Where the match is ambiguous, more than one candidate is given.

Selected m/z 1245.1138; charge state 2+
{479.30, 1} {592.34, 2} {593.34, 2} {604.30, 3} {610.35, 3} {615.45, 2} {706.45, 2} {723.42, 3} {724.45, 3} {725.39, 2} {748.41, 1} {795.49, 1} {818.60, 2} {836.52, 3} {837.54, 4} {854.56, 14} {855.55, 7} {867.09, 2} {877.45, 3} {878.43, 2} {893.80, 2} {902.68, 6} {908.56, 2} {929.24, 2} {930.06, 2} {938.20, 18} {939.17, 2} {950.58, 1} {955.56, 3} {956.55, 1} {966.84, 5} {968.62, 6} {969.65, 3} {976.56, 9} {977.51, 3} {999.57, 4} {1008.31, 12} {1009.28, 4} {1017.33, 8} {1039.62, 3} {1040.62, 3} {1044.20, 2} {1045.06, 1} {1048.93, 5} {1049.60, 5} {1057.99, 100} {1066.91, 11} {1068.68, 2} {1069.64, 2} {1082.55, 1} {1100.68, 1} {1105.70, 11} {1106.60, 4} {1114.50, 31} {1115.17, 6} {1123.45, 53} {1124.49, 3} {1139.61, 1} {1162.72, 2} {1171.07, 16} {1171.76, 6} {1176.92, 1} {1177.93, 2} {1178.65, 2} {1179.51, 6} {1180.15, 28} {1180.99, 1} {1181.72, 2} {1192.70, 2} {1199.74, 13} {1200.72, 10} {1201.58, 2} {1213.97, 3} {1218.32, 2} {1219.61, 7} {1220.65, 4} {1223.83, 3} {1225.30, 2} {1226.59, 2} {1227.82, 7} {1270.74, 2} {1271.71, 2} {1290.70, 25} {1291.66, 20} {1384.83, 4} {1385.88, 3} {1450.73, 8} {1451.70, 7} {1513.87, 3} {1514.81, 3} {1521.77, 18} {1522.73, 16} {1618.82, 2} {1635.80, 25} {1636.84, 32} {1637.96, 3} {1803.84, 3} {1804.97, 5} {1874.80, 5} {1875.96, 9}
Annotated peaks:
854.56 → y9
968.62 → y10
1039.62 → y11
1199.74 → y12
1384.83 → y14
1513.87 → y15
604.30 → b3
877.45 → b6
976.56 → b7
1105.70 → b8
1219.61 → b9
1290.70 → b10
1450.73 → b11
1521.77 → b12
1635.80 → b13
1803.84 → b15
1874.80 → b16
855.55 → y9 iso1
969.65 → y10 iso1
977.51 → b7 iso1
1040.62 → y11 iso1
1106.60 → b8 iso1
1200.72 → y12 iso1
1220.65 → b9 iso1
1291.66 → b10 iso1
1385.88 → y14 iso1
1451.70 → b11 iso1
1514.81 → y15 iso1
1522.73 → b12 iso1
Top candidate: [TMT6plex]-DC[Carbamidomethyl]VGSEVENAC[Carbamidomethyl]ANPAAGTVILL
Reliability: 99%
Not ruled out: none close
Mods: a TMT 6/10/11-plex tag on the N-terminus, carbamidomethylation on C2 and carbamidomethylation on C11
Elemental formula: C101[13C]4H174N27[15N]O37S2
Calculated mass: 2488.2141 Da
Explained intensity: 34%
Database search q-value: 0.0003
Source protein: Phosphoglycerate kinase 1 (Pgk1, P16617)
Location: 98-119
Organism: Rattus norvegicus
Order taken from the database: D1-V3, G4-E6, P14-A15, G17-L22

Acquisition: Sample organism: Rattus norvegicus. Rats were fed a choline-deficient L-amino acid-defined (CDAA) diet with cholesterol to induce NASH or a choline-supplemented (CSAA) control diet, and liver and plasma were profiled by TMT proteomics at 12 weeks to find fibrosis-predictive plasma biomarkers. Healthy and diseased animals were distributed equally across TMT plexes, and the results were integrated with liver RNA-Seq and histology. Sample conditions: strain: Han Wistar (RjHan:WI); time: 12 weeks on diet; diet: CDAA and CSAA animals mixed in one TMT plex. The enzyme used for digestion was trypsin. Data were collected with CID fragmentation on Orbitrap Fusion Lumos. Low-resolution MS/MS; allow 0.5 m/z on fragment masses.